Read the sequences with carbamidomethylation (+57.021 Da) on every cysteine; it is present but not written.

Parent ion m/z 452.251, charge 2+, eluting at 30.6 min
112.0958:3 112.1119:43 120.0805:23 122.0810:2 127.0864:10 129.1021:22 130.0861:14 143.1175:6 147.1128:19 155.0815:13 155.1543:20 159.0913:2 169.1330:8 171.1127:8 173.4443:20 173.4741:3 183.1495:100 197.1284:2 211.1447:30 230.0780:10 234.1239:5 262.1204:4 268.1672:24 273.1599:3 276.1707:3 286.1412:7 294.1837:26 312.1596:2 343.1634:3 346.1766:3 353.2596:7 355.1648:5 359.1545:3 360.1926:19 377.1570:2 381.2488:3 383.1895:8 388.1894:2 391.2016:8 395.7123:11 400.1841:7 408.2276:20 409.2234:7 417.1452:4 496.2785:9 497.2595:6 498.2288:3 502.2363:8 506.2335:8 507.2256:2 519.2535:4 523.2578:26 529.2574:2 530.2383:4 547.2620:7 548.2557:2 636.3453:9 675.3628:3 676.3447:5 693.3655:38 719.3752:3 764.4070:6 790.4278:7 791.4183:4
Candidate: [+26.0157]-LAGLDNFK (more likely than not, 80%)
Observed mass: 902.487 Da
Annotation: {"147.1128": "y1", "294.1837": "y2", "408.2276": "y3", "523.2578": "y4", "636.3453": "y5", "693.3655": "y6", "764.4070": "y7", "211.1447": "b2", "268.1672": "b3", "381.2488": "b4", "496.2785": "b5", "129.1021": "y1-H2O", "130.0861": "y1-NH3", "276.1707": "y2-H2O", "391.2016": "y3-NH3", "506.2335": "y4-NH3", "675.3628": "y6-H2O", "676.3447": "y6-NH3", "112.1119": "a1", "183.1495": "a2", "353.2596": "a4", "143.1175": "int GL-CO", "171.1127": "int GL", "230.0780": "int DN", "234.1239": "int NF-CO", "262.1204": "int NF", "286.1412": "int GLD", "343.1634": "int LDN", "400.1841": "int GLDN", "120.0805": "Imm-F"}

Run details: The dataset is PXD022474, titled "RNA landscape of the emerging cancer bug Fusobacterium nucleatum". The origin of the sample is Fusobacterium nucleatum subsp. nucleatum ATCC 23726. Sample details: strain: ATCC 23726. Protease: trypsin. Instrument used: Orbitrap Fusion. Fragmentation used: HCD.